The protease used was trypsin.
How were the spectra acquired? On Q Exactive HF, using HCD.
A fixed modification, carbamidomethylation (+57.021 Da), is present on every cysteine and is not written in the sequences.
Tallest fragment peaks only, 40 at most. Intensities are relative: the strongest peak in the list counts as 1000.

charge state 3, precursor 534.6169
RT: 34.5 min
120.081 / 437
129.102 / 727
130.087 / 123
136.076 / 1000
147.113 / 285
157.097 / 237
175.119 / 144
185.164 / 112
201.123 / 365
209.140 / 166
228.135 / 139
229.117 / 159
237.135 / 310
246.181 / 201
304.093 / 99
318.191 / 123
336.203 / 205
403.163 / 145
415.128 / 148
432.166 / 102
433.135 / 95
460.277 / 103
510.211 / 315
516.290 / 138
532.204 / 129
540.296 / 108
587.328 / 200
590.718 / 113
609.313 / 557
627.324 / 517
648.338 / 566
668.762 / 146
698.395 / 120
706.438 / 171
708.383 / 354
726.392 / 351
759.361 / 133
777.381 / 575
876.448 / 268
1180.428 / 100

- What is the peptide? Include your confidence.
  HVVFGSVVEGMDVVK (prob. 0.99)

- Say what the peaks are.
  y1-18 = 129.102, y7 = 777.381, y6 = 648.338, b6-18 = 609.313, b6 = 627.324, Imm-F = 120.081, internal-VE-28 = 201.123, b7-18 = 708.383, b7 = 726.392, b2 = 237.135, y1 = 147.113, y8 = 876.448, b3 = 336.203, y2 = 246.181, a2 = 209.140, internal-VE = 229.117, internal-GMDV = 403.163, b3-18 = 318.191, y1-17 = 130.087, a7 = 698.395, b5 = 540.296, y4 = 460.277, internal-GMD = 304.093

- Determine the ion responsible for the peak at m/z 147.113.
  m/z: 147.113 | Ion: y1 | Description: the last residue (K), charge 1+

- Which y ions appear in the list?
  y1, y2, y4, y6, y7 and y8.

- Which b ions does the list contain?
  b2, b3, b5, b6 and b7.